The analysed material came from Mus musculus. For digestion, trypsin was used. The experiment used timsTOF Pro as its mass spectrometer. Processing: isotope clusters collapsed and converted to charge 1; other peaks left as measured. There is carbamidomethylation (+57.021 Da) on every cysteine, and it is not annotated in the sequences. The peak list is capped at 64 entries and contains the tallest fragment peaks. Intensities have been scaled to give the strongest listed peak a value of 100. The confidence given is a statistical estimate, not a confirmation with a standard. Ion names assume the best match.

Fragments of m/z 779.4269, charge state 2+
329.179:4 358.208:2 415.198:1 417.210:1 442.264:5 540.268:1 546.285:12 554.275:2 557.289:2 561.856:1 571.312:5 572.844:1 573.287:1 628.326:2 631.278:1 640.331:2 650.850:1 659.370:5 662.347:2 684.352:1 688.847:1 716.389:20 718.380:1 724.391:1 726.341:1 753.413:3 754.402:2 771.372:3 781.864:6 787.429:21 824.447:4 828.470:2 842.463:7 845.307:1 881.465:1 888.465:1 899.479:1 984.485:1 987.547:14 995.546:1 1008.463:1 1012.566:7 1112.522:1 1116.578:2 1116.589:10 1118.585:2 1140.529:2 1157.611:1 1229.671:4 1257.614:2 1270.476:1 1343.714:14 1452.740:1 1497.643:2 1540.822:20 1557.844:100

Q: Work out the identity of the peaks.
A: 358.208 (y3); 546.285 (y5); 659.370 (y6); 716.389 (y7); 787.429 (y8); 987.547 (y9); 1116.589 (y10); 1229.671 (y11); 1343.714 (y12); 329.179 (b3); 442.264 (b4); 571.312 (b5); 842.463 (b7); 899.479 (b8); 1012.566 (b9); 554.275 (b5-NH3); 753.413 (b6-H2O); 754.402 (b6-NH3); 824.447 (b7-H2O); 881.465 (b8-H2O); 995.546 (b9-NH3); 1557.844 (precursor); 557.289 (int. NLEK[+72.0211])

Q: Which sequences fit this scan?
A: TLNLEK[+72.0211]AGISTNPK
Assignment confidence: probable, 90%
Alternative assignments: -

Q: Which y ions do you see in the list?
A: y3, y5, y6, y7, y8, y9, y10, y11 and y12.

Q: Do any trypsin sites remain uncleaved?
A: No missed cleavages.

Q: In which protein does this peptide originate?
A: Thioredoxin reductase 2, mitochondrial (Txnrd2, Q9JLT4), residues 324 to 337.

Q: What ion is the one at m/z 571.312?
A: The peak at m/z 571.312 comes from b5, that is, the first 5 residues (TLNLE), charge 1+.